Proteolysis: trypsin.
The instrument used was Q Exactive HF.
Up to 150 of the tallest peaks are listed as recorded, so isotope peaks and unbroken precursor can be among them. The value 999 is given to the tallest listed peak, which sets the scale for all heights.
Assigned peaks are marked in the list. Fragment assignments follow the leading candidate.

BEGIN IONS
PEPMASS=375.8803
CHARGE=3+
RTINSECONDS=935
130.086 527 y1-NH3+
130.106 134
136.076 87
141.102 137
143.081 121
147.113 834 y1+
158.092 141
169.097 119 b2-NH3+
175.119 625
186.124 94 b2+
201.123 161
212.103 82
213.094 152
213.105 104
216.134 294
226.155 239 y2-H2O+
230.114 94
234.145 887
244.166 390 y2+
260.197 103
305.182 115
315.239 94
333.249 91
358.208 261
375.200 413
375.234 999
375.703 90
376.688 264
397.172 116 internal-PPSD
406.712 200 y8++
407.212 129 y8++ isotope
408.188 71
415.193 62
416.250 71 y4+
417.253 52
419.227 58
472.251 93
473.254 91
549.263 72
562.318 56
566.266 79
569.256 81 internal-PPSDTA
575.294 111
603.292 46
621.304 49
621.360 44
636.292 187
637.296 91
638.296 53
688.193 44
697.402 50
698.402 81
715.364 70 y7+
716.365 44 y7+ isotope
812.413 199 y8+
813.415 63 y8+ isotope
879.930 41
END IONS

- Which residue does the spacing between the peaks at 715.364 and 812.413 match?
  Gap: 97.049 | Match: proline (P) | Residue mass: 97.053

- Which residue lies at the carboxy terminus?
  Lysine, K.

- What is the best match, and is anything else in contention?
  - KGKPPSDTAPK (near certain, 99%)

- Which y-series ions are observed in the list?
  y1, y2, y4, y7 and y8.